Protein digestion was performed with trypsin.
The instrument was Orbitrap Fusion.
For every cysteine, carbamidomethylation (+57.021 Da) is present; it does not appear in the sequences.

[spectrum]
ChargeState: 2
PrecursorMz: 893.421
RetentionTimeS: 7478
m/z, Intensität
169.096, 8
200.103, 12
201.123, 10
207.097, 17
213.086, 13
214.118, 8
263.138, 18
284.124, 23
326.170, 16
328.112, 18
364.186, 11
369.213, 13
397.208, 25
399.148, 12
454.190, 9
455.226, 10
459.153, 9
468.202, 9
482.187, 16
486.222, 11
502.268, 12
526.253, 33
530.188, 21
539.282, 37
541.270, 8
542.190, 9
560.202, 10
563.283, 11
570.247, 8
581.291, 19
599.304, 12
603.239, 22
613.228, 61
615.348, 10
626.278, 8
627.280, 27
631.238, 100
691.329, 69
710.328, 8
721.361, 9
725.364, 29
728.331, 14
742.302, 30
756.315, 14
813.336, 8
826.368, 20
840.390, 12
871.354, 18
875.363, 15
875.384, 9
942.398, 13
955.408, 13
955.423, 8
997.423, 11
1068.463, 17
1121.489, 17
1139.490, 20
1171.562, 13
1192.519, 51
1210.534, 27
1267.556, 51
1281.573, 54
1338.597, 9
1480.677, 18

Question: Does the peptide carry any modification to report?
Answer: No, none to report.

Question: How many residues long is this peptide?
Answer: 18 amino acid residues.

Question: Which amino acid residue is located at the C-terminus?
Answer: Serine [S].

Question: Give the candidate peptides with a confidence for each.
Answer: {"AAAPDLWDDPSAAQAVTS": 0.99}

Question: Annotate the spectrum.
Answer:
* 207.097 = y2+
* 214.118 = b3+
* 284.124 = internal-APD
* 326.170 = internal-PDL
* 328.112 = internal-DDP
* 397.208 = internal-APDL
* 455.226 = internal-PSAAQ
* 539.282 = b6+
* 627.280 = internal-PDLWD
* 725.364 = b7+
* 742.302 = internal-PDLWDD
* 840.390 = b8+
* 955.408 = b9+
* 1121.489 = b11-H2O+
* 1139.490 = b11+
* 1192.519 = b12-H2O+
* 1210.534 = b12+
* 1281.573 = b13+
* 1480.677 = b15+

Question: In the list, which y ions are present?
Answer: y2.

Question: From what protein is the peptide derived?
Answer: Peptide chain release factor 2 (prfB, A0A2I1HZ15), residues 39 to 56.

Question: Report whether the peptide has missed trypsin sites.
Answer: The peptide contains none.